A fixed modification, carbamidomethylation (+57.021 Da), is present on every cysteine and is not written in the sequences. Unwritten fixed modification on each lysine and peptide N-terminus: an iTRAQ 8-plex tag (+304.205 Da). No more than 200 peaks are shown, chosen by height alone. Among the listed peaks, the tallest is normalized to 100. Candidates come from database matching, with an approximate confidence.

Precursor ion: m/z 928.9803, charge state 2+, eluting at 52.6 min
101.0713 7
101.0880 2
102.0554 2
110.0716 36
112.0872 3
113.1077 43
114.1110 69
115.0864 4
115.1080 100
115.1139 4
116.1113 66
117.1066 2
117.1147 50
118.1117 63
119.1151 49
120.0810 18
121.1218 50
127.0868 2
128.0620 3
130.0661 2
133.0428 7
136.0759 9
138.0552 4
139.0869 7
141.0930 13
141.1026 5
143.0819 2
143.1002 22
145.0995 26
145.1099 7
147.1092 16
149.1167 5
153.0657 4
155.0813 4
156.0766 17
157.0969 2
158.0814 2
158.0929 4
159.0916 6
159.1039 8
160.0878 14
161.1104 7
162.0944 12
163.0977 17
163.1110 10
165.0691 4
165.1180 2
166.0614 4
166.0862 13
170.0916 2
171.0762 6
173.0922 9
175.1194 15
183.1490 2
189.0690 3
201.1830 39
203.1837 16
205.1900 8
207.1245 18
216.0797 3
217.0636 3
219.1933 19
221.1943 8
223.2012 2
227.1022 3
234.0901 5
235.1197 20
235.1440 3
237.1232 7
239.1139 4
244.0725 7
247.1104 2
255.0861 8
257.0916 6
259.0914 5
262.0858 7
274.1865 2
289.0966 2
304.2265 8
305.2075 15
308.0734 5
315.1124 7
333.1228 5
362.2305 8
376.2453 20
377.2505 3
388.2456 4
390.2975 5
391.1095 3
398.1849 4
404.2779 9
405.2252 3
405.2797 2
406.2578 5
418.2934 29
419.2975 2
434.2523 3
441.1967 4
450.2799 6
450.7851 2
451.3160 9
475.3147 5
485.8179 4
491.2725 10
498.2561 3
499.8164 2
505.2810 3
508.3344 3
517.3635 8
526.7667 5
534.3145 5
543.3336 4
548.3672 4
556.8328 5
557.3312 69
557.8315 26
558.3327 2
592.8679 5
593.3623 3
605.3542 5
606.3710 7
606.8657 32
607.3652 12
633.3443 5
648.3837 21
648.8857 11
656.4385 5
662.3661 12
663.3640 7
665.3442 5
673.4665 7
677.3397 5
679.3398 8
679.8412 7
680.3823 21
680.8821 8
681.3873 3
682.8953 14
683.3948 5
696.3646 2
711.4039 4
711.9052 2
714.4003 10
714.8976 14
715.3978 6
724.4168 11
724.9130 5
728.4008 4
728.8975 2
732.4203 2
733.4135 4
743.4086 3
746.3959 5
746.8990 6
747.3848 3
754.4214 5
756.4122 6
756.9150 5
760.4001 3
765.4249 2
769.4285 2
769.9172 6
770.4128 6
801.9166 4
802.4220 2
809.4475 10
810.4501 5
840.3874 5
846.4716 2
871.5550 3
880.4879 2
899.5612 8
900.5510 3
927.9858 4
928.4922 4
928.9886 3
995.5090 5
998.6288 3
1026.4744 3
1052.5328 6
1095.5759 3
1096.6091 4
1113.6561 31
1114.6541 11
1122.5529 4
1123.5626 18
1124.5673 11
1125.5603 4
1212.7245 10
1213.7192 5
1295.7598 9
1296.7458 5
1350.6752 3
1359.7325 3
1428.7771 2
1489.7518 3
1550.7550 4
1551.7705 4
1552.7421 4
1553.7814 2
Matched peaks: 166.0862 (y1 +F); 237.1232 (y2 +A); 418.2934 (b1 +L); 517.3635 (b2 +V); 673.4665 (b3 +R); 899.5612 (b5 +PE); 998.6288 (b6 +V); 499.8164 (b6²⁺); 1113.6561 (b7 +D); 557.3312 (b7²⁺); 1212.7245 (b8 +V); 606.8657 (b8²⁺); 680.3823 (b9²⁺ +M[+15.9949]); 760.4001 (b10²⁺ +C); 656.4385 (b3-NH3); 1295.7598 (b9-CH4SO); 801.9166 (b11-H2O²⁺); 390.2975 (a1); 315.1124 (internal CTA-H2O); 333.1228 (internal CTA); 441.1967 (internal PEVD); 102.0554 (imm. E); 112.0872 (imm. R-NH3); 133.0428 (imm. C(cam)); 113.1077 (reporter ion); 114.1110 (reporter ion); 115.1080 (reporter ion); 115.1139 (reporter ion); 116.1113 (reporter ion); 117.1066 (reporter ion); 117.1147 (reporter ion); 118.1117 (reporter ion); 119.1151 (reporter ion); 121.1218 (reporter ion); 419.2975 (b1 isotope); 557.8315 (b7²⁺ isotope); 558.3327 (b7²⁺ 2nd isotope); 607.3652 (b8²⁺ isotope); 680.8821 (b9²⁺ isotope); 681.3873 (b9²⁺ 2nd isotope); 802.4220 (b11-H2O²⁺ isotope); 1114.6541 (b7 isotope); 1213.7192 (b8 isotope)
Putative peptide: LVRPEVDVM[+15.9949]CTAF
Est. probability: 0.99
Modifications: oxidation on M9
Calculated monoisotopic mass: 1855.9479 Da
Matched intensity: 45%
Backbone bonds with an ion: 11 of 12
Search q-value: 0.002
From protein: Albumin (ALB, P02768)
Species: Homo sapiens

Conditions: The sample derives from Homo sapiens. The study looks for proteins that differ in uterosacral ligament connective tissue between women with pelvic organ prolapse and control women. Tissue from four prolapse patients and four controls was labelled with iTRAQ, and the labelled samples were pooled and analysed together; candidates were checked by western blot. Recorded for this sample: material: uterosacral ligament connective tissue. The sample was digested using trypsin. Spectra were acquired on Q Exactive.